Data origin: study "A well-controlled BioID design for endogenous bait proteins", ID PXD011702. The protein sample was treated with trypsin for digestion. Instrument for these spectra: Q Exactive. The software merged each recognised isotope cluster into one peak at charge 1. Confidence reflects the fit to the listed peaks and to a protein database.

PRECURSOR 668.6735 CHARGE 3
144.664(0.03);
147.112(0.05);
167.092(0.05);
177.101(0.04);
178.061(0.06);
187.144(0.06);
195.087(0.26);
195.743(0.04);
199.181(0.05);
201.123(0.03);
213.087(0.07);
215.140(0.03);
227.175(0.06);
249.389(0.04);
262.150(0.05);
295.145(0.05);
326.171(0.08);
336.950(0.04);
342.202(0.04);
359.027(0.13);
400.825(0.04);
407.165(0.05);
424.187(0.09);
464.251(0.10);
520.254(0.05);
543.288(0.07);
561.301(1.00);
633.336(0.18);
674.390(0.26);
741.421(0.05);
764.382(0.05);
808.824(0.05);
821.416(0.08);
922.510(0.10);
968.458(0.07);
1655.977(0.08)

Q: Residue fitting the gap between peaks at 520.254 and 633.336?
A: Between the peaks lies a gap of 113.082, matching leucine or isoleucine (L/I), for which the residue mass is 113.084.

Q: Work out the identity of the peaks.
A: 147.112 y1, 167.092 a2, 195.087 b2, 199.181 internal LI-28, 213.087 internal PD, 227.175 internal LI, 326.171 internal PDL, 342.202 internal DLI, 407.165 b4, 464.251 y4, 520.254 b5, 561.301 y5, 633.336 b6, 674.390 y6, 764.382 b7, 922.510 y8, 968.458 b9

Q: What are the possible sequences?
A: {"GHPDLIMGFNTFLPPGYK": 0.99}

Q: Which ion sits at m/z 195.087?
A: The m/z 195.087 peak is b2, meaning the first 2 residues (GH), charge 1+.